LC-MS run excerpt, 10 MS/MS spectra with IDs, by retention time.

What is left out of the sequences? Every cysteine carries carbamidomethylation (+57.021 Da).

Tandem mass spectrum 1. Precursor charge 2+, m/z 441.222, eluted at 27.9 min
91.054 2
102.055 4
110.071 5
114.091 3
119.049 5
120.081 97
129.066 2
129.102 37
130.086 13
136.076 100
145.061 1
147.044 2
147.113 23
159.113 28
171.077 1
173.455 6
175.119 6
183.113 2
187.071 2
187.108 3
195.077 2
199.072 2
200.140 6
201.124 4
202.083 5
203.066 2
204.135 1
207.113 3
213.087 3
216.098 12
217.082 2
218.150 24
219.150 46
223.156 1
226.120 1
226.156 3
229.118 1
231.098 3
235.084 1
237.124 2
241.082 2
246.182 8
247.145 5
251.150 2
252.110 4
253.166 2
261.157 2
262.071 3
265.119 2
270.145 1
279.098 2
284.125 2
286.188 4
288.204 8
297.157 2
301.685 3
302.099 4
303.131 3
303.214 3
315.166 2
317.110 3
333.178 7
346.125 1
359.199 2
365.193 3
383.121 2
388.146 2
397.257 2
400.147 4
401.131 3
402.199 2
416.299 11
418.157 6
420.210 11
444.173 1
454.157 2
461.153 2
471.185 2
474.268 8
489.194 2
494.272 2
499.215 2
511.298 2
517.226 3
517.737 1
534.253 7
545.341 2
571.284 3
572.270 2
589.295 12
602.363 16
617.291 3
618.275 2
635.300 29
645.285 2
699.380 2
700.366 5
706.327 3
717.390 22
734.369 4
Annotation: 147.113 y1, 218.150 y2, 333.178 y3, 420.210 y4, 534.253 y5, 635.300 y6, 734.369 y7, 247.145 b2, 129.102 y1-H2O, 130.086 y1-NH3, 200.140 y2-H2O, 201.124 y2-NH3, 315.166 y3-H2O, 402.199 y4-H2O, 517.226 y5-NH3, 617.291 y6-H2O, 618.275 y6-NH3, 219.150 a2, 303.131 TNS internal, 317.110 NSD internal, 388.146 NSDA internal, 418.157 TNSD internal, 120.081 F immonium
Peptide call: FVTNSDAK, 0.99
Calculated monoisotopic mass: 880.4290 Da | Matched intensity: 46% | Bond coverage: 7 of 7 | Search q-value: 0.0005 | Stretches of unproven order: none

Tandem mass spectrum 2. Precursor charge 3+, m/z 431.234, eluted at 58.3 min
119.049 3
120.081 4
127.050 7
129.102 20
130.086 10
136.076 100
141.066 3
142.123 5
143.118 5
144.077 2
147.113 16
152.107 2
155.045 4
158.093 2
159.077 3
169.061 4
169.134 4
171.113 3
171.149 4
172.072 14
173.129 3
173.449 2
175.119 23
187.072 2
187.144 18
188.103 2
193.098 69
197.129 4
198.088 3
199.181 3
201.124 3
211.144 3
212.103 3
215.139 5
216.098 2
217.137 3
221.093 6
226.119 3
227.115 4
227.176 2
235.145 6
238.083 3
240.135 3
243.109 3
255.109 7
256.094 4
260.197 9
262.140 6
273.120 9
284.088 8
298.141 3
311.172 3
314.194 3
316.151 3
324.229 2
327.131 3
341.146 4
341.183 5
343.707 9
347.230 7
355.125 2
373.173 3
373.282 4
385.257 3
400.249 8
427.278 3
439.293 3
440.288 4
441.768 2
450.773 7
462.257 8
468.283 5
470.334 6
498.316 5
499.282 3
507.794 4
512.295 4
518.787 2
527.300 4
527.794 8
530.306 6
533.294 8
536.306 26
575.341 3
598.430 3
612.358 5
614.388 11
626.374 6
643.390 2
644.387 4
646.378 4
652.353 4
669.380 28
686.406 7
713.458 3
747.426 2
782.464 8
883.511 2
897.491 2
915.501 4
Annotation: 175.119 y1, 686.406 y6, 343.707 y6(2+), 400.249 y7(2+), 450.773 y8(2+), 507.794 y9(2+), 536.306 y10(2+), 221.093 b2, 158.093 y1-NH3, 314.194 y2-NH3, 427.278 y3-NH3, 498.316 y4-NH3, 612.358 y5-NH3, 669.380 y6-NH3, 782.464 y7-NH3, 883.511 y8-NH3, 441.768 y8-H2O(2+), 499.282 y9-NH3(2+), 527.300 y10-H2O(2+), 527.794 y10-NH3(2+), 193.098 a2, 143.118 LG-CO internal, 144.077 GN-CO internal, 171.113 LG internal, 172.072 GN internal, 187.144 TL-CO internal, 188.103 NT-CO internal, 197.129 TL-H2O internal, 198.088 NT-H2O internal, 215.139 TL internal, 216.098 NT internal, 243.109 GNA internal, 255.109 GNT-H2O internal, 273.120 GNT internal, 136.076 Y immonium
Peptide call: GYGNTLGNALRR, 0.99
Calculated monoisotopic mass: 1290.6793 Da | Matched intensity: 58% | Bond coverage: 6 of 11 | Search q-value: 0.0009 | Stretches of unproven order: G1-Y2, G7-R11

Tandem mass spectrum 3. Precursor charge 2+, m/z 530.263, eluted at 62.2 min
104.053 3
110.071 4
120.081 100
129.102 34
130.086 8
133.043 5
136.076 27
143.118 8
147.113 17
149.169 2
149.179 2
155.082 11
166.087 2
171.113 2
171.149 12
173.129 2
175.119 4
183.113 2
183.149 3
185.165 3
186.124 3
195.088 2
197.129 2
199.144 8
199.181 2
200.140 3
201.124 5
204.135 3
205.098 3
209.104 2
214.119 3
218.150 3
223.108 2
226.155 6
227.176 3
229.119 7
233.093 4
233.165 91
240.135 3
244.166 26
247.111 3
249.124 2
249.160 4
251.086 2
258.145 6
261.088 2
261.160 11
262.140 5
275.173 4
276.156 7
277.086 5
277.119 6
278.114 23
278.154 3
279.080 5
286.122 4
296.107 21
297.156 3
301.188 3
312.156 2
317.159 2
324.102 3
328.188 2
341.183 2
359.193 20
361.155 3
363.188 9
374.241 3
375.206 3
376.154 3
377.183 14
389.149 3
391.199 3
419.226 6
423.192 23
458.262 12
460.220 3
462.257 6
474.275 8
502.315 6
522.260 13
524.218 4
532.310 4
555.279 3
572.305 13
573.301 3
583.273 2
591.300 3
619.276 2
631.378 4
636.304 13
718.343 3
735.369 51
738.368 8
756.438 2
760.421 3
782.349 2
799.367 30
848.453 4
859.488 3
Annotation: 147.113 y1, 276.156 y2, 423.192 y3, 522.260 y4, 636.304 y5, 799.367 y6, 261.160 b2, 129.102 y1-H2O, 130.086 y1-NH3, 258.145 y2-H2O, 359.193 y3-CH4SO, 458.262 y4-CH4SO, 572.305 y5-CH4SO, 619.276 y5-NH3, 735.369 y6-CH4SO, 848.453 y7-CH4SO, 233.165 a2, 186.124 NV-CO internal, 214.119 NV internal, 247.111 VM(+15.99) internal, 277.086 M(+15.99)E internal, 278.114 YN internal, 361.155 NVM(+15.99) internal, 376.154 VM(+15.99)E internal, 377.183 YNV internal, 391.199 IYN internal, 524.218 YNVM(+15.99) internal, 104.053 M immonium, 120.081 F immonium, 136.076 Y immonium
Peptide call: FIYNVM(+15.99)EK, 0.99
Calculated monoisotopic mass: 1058.5107 Da | Matched intensity: 64% | Bond coverage: 6 of 7 | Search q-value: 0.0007 | Stretches of unproven order: F1-I2
Likely co-fragmented peptide: VVVEVLSQGK [z=2] - 199.144 b2, 204.135 y2, 419.226 y4, 532.310 y5, 631.378 y6, 760.421 y7, 859.488 y8

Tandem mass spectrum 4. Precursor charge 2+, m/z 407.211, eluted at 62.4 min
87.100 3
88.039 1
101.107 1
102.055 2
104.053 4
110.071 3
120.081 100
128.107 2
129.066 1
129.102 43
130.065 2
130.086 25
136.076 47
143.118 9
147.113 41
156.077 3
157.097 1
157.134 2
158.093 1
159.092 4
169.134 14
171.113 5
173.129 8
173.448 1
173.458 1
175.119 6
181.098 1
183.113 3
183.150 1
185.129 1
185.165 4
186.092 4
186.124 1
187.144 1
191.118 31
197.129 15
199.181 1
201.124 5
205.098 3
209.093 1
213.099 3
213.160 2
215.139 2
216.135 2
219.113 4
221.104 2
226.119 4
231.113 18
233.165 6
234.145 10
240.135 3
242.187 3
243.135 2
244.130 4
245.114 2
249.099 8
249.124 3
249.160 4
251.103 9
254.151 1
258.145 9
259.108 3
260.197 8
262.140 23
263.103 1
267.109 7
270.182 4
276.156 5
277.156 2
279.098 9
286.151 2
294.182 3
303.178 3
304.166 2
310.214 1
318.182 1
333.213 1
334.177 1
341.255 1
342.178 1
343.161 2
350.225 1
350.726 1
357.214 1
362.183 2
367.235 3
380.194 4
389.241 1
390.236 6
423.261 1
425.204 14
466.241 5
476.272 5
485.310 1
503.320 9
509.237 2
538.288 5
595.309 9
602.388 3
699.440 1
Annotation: 147.113 y1, 262.140 y2, 425.204 y3, 538.288 y4, 595.309 y5, 219.113 b2, 129.102 y1-H2O, 130.086 y1-NH3, 244.130 y2-H2O, 245.114 y2-NH3, 191.118 a2, 143.118 GL-CO internal, 171.113 GL internal, 205.098 FG internal, 249.160 LY-CO internal, 251.103 YD-CO internal, 277.156 LY internal, 279.098 YD internal, 318.182 FGL internal, 334.177 GLY internal, 88.039 D immonium, 101.107 K immonium, 120.081 F immonium, 136.076 Y immonium
Peptide call: AFGLYDK, 0.98
Calculated monoisotopic mass: 812.4069 Da | Matched intensity: 59% | Bond coverage: 5 of 6 | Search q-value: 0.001 | Stretches of unproven order: A1-F2
Likely co-fragmented peptide: IPVIGVSK [z=2] - 234.145 y2, 310.214 b3, 333.213 y3, 390.236 y4, 503.320 y5, 602.388 y6, 699.440 y7

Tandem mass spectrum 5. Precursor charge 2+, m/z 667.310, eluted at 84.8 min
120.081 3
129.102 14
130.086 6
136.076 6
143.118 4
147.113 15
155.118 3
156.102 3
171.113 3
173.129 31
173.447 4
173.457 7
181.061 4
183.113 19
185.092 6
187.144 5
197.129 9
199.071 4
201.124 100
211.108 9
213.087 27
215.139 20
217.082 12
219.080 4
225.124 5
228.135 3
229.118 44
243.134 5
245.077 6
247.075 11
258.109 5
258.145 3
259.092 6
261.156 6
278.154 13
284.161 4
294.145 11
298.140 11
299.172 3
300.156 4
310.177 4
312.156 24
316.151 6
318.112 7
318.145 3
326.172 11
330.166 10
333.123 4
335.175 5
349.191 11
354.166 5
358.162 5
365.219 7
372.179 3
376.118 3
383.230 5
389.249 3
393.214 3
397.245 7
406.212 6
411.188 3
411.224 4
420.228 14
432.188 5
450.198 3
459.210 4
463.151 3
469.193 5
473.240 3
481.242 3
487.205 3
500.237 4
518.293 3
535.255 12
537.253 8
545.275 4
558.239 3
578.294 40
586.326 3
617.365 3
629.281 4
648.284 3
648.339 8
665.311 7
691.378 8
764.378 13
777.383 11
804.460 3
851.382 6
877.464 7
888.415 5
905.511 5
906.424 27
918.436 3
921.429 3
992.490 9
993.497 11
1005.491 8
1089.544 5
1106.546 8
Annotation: 147.113 y1, 278.154 y2, 335.175 y3, 406.212 y4, 537.253 y5, 665.311 y6, 764.378 y7, 877.464 y8, 992.490 y9, 1089.544 y10, 545.275 y10(2+), 245.077 b2, 129.102 y1-H2O, 130.086 y1-NH3, 318.145 y3-NH3, 648.284 y6-NH3, 217.082 a2, 993.497 y9+i
Peptide call: DEPDIVQMAGMK, 0.90
Calculated monoisotopic mass: 1332.6054 Da | Matched intensity: 17% | Bond coverage: 10 of 11 | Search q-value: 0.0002 | Stretches of unproven order: D1-E2
Likely co-fragmented peptide: VESITLLPGYNK [z=2] - 229.118 b2, 261.156 y2, 316.151 b3, 481.242 y4, 578.294 y5, 691.378 y6, 804.460 y7, 905.511 y8

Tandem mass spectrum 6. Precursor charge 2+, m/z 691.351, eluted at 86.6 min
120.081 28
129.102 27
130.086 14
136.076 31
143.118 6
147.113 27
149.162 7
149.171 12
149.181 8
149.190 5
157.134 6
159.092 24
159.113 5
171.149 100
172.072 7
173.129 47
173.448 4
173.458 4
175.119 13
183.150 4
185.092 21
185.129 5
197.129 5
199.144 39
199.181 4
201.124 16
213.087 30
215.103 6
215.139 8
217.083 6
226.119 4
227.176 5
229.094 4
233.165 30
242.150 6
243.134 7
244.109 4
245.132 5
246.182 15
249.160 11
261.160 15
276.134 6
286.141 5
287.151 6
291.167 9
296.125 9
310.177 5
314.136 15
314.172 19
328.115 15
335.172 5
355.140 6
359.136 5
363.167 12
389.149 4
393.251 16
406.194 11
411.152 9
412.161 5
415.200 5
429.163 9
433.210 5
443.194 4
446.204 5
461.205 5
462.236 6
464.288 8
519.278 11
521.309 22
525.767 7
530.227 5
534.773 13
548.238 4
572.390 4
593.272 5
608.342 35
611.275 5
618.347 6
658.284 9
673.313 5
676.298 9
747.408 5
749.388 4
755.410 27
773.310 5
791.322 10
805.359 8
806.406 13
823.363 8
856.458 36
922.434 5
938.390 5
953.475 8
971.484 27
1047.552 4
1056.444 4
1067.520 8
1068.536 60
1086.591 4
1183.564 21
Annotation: 147.113 y1, 246.182 y2, 393.251 y3, 464.288 y4, 521.309 y5, 608.342 y6, 755.410 y7, 856.458 y8, 971.484 y9, 1068.536 y10, 534.773 y10(2+), 1183.564 y11, 199.144 b2, 314.172 b3, 129.102 y1-H2O, 130.086 y1-NH3, 953.475 y9-H2O, 525.767 y10-H2O(2+), 171.149 a2, 185.092 DP-CO internal, 213.087 DP internal, 215.103 VD internal, 217.083 DT internal, 276.134 GAF internal, 296.125 PDT-H2O internal, 314.136 PDT internal, 328.115 DPD internal, 363.167 FSGA internal, 429.163 DPDT internal, 461.205 PDTF internal, 548.238 PDTFS internal, 120.081 F immonium
Peptide call: VVDPDTFSGAFVK, 0.99
Calculated monoisotopic mass: 1380.6925 Da | Matched intensity: 56% | Bond coverage: 11 of 12 | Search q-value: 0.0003 | Stretches of unproven order: none
Likely co-fragmented peptide: SINGGFGMVLDGSK [z=2] - 201.124 b2, 291.167 y3, 406.194 y4, 519.278 y5, 618.347 y6, 749.388 y7, 806.406 y8, 1067.520 y11

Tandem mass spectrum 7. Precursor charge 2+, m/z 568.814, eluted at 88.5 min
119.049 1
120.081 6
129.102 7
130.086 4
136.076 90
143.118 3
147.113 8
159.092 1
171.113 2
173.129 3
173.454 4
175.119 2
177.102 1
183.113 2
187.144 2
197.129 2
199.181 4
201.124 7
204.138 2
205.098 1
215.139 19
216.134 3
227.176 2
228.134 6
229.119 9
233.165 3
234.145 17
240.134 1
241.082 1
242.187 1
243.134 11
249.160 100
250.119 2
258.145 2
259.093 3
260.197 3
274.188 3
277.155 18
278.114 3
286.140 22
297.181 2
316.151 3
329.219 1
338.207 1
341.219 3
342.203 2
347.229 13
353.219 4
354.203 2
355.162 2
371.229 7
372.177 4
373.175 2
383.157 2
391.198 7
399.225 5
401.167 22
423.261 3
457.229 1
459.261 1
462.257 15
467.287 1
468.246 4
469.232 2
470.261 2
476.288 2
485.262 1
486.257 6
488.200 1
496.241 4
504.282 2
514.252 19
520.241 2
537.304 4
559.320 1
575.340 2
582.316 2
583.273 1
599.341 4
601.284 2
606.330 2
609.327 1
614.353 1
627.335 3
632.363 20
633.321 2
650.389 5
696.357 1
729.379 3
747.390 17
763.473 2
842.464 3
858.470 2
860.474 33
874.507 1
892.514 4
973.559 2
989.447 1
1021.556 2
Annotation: 147.113 y1, 234.145 y2, 347.229 y3, 462.257 y4, 575.340 y5, 632.363 y6, 747.390 y7, 860.474 y8, 973.559 y9, 277.155 b2, 129.102 y1-H2O, 130.086 y1-NH3, 216.134 y2-H2O, 329.219 y3-H2O, 614.353 y6-H2O, 729.379 y7-H2O, 842.464 y8-H2O, 249.160 a2, 143.118 GI-CO internal, 171.113 GI internal, 173.129 IS-CO internal, 183.113 IS-H2O internal, 199.181 IL-CO internal, 201.124 IS internal, 227.176 IL internal, 229.119 LD internal, 286.140 LDG internal, 316.151 DIS internal, 342.203 ILD internal, 399.225 ILDG internal, 401.167 DGID internal, 136.076 Y immonium
Peptide call: YILDGIDISK, 0.99
Calculated monoisotopic mass: 1135.6125 Da | Matched intensity: 68% | Bond coverage: 9 of 9 | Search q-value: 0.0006 | Stretches of unproven order: none
Likely co-fragmented peptide: IEEIINYIK [z=2] - 243.134 b2, 260.197 y2, 372.177 b3, 423.261 y3, 485.262 b4, 537.304 y4, 650.389 y5, 763.473 y6, 892.514 y7, 1021.556 y8

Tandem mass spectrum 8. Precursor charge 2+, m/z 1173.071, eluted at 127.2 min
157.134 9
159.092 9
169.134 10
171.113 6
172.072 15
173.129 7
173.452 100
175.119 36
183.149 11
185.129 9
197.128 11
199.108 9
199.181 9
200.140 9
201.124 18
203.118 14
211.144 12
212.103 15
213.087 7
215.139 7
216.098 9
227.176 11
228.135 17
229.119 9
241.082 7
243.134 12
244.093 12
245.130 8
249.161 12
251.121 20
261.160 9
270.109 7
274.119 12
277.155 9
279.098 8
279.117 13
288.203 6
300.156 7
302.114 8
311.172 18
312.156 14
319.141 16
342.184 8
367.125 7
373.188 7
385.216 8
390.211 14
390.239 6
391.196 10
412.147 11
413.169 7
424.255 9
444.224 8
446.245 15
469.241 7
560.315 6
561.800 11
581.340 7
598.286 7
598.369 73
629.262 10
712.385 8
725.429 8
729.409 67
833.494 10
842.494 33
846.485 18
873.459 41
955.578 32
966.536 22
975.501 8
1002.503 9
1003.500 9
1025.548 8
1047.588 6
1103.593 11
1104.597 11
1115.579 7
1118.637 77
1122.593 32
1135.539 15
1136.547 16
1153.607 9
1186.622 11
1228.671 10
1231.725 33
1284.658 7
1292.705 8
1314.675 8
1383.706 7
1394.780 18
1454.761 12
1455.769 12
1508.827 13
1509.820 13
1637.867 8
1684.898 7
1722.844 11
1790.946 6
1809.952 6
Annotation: 175.119 y1, 288.203 y2, 598.369 y5, 729.409 y6, 842.494 y7, 955.578 y8, 1118.637 y9, 1231.725 y10, 1394.780 y11, 1508.827 y12, 1637.867 y13, 279.117 b2, 385.216 y3-NH3, 581.340 y5-NH3, 712.385 y6-NH3, 251.121 a2, 311.172 PVN internal, 342.184 IMP internal, 390.239 IYL internal, 391.196 NYI internal, 424.255 PVNI internal, 1509.820 y12+i
Peptide call: FMEEGNENYIYLIMPVNIR, 0.99
Calculated monoisotopic mass: 2344.1232 Da | Matched intensity: 36% | Bond coverage: 12 of 18 | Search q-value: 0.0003 | Stretches of unproven order: F1-M2, E3-N6, P15-N17

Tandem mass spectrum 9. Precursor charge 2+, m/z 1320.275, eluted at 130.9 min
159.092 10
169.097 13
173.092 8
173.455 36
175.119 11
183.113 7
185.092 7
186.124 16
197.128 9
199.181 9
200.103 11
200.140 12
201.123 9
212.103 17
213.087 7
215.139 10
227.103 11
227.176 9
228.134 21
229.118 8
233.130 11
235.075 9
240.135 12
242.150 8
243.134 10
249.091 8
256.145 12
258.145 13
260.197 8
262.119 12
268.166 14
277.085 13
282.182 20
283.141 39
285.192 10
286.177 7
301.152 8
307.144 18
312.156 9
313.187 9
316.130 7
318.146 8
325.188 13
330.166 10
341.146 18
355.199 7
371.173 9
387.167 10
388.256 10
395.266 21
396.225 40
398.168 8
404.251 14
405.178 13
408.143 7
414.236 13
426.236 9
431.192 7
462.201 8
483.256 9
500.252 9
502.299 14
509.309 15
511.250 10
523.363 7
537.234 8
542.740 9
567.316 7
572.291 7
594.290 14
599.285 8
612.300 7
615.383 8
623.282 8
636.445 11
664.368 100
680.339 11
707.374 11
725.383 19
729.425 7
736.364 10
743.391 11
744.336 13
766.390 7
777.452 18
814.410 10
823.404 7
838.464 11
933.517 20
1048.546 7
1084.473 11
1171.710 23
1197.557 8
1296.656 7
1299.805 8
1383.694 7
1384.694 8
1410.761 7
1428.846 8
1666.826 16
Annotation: 260.197 y2, 404.251 y4, 567.316 y5, 664.368 y6, 777.452 y7, 1171.710 y11, 1299.805 y12, 1428.846 y13, 200.103 b3, 313.187 b4, 414.236 b5, 743.391 b8, 396.225 b5-H2O, 509.309 b6-H2O, 725.383 b8-H2O, 838.464 b9-H2O, 285.192 a4, 240.135 GSI-H2O internal, 242.150 GAL internal, 258.145 GSI internal, 268.166 ALT-H2O internal, 282.182 PAI internal, 286.177 ALT internal, 312.156 ISE-H2O internal, 318.146 PYG internal, 330.166 ISE internal, 355.199 EKP internal, 395.266 PAII internal, 405.178 PYGS internal, 426.236 EKPA internal
Peptide call: AGALTISEIIELEKPAIIIPYGSIK, 0.99
Calculated monoisotopic mass: 2638.5197 Da | Matched intensity: 38% | Bond coverage: 12 of 24 | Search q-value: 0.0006 | Stretches of unproven order: A1-A3, I6-E8, I9-L12, P15-I18, G22-S23, I24-K25

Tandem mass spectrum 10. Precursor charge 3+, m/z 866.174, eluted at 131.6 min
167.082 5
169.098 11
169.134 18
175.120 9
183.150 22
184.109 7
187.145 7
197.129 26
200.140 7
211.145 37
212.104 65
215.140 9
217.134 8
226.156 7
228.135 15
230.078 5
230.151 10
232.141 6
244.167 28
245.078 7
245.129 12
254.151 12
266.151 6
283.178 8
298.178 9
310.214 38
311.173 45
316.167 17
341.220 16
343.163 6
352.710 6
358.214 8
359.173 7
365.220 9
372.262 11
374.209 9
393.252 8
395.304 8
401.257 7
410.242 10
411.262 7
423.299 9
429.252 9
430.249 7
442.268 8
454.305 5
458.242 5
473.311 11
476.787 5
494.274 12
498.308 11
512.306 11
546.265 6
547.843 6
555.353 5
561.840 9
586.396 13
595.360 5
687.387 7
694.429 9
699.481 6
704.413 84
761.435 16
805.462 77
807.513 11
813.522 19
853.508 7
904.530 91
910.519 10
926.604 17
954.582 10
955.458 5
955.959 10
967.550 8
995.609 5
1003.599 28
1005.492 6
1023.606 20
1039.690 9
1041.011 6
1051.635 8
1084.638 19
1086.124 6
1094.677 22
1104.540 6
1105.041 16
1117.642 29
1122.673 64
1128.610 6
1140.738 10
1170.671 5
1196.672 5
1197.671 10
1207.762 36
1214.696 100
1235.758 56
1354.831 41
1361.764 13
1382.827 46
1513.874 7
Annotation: 175.120 y1, 232.141 y2, 494.274 y4, 704.413 y6, 352.710 y6(2+), 805.462 y7, 904.530 y8, 1003.599 y9, 1117.642 y10, 1214.696 y11, 1361.764 y12, 1084.638 y19(2+), 169.098 b2, 316.167 b3, 429.252 b4, 910.519 b8, 1023.606 b9, 512.306 b9(2+), 1122.673 b10, 561.840 b10(2+), 1235.758 b11, 1382.827 b12, 687.387 y6-NH3, 1197.671 y11-NH3, 401.257 a4, 995.609 a9, 1094.677 a10, 1207.762 a11, 1354.831 a12, 183.150 LP-CO internal, 184.109 PN-CO internal, 211.145 LP internal, 212.104 PN internal, 217.134 PF-CO internal, 245.129 PF internal, 298.178 VTP internal, 311.173 PNV internal, 358.214 PFL internal, 359.173 FPN internal, 374.209 PIY internal, 410.242 PNVV internal, 411.262 VTPI internal, 458.242 FPNV internal, 473.311 LVIF internal, 498.308 IRDL internal, 595.360 PIRDL internal, 694.429 PIRDLV internal
Peptide call: APFLPIRDLVIFPNVVTPIYVGR, 0.99
Calculated monoisotopic mass: 2595.4941 Da | Matched intensity: 68% | Bond coverage: 16 of 22 | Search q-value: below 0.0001 | Stretches of unproven order: A1-P2, P5-D8, P18-I19, Y20-V21

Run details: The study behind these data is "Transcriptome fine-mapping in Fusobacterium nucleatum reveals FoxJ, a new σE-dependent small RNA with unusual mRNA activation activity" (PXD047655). Sample species: Fusobacterium nucleatum subsp. nucleatum ATCC 23726. Sample conditions: strain: ATCC 23726; material: cells; genome: NZ_CP028109.1. Proteins were subjected to digestion with trypsin. Recorded with HCD fragmentation (instrument: Orbitrap Fusion).